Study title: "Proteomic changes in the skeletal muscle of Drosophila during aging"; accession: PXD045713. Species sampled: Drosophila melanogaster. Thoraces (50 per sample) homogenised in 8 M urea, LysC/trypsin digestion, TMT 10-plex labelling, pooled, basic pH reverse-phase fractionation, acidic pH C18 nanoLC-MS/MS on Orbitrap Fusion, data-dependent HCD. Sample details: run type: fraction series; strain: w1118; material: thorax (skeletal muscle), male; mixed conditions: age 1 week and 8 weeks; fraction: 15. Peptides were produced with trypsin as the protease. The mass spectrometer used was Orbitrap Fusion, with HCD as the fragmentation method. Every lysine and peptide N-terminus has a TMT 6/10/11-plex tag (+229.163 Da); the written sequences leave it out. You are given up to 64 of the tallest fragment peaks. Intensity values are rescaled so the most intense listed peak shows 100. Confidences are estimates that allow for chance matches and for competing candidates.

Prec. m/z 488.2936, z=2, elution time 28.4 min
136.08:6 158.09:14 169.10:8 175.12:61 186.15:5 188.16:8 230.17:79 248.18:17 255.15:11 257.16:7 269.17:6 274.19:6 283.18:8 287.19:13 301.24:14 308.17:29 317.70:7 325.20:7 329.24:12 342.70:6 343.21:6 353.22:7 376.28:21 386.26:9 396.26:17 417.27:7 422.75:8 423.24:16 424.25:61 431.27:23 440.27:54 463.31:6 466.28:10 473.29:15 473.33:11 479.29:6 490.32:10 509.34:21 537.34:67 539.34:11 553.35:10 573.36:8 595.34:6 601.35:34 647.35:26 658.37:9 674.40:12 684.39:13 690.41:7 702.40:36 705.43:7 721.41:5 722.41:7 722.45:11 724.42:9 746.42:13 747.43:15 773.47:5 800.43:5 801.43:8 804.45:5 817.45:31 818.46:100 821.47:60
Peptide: VGSQTVR
Estimated confidence: 99%
PTMs: only the fixed ones; Mass error: +1.5 ppm; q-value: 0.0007; Source protein: GEO07745p1 (BcDNA:RE41194, Q9VWT7); Order not fixed by the main ion series: none
Matched peaks:
y1-NH3+ 158.09
y1+ 175.12
tag ion 230.17
y2-NH3+ 257.16
y2+ 274.19
a1+ 301.24
b1+ 329.24
b2+ 386.26
b3+ 473.29
prec-H2O++ 479.29
a4+ 573.36
b4+ 601.35
y6+ 647.35
a5+ 674.40
b5-H2O+ 684.39
b5+ 702.40